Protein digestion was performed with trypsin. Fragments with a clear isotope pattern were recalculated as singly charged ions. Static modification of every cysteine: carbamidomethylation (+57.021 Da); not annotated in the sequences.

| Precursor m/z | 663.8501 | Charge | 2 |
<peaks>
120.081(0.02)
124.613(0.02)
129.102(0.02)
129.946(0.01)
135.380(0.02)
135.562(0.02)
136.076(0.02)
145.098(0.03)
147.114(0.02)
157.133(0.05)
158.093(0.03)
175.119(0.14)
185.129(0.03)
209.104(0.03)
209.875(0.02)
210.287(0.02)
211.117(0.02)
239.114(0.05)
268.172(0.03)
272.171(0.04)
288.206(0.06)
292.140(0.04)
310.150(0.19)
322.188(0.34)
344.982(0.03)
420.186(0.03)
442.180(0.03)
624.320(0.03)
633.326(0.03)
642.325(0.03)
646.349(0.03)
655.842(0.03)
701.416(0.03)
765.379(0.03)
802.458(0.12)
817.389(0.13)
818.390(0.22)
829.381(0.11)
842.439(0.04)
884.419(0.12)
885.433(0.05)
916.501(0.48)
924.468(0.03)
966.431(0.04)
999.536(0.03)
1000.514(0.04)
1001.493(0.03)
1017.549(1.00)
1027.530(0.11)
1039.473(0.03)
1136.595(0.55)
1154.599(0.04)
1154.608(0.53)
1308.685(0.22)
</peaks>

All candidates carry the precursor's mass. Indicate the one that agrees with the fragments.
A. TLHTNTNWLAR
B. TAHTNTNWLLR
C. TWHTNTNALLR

Selected: B, TAHTNTNWLLR. Ion matches (b and y): 1 for A, 8 for B and 2 for C.

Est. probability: 99%
Peak labels: 145.10 = a(2), 158.09 = y(1)-NH3, 175.12 = y(1), 209.10 = AH internal, 239.11 = HT internal, 288.21 = y(2), 292.14 = b(3)-H2O, 310.15 = b(3), 701.42 = y(5), 802.46 = y(6), 916.50 = y(7), 999.54 = y(8)-H2O, 1000.51 = y(8)-NH3, 1017.55 = y(8), 1136.60 = y(9)-H2O, 1154.61 = y(9)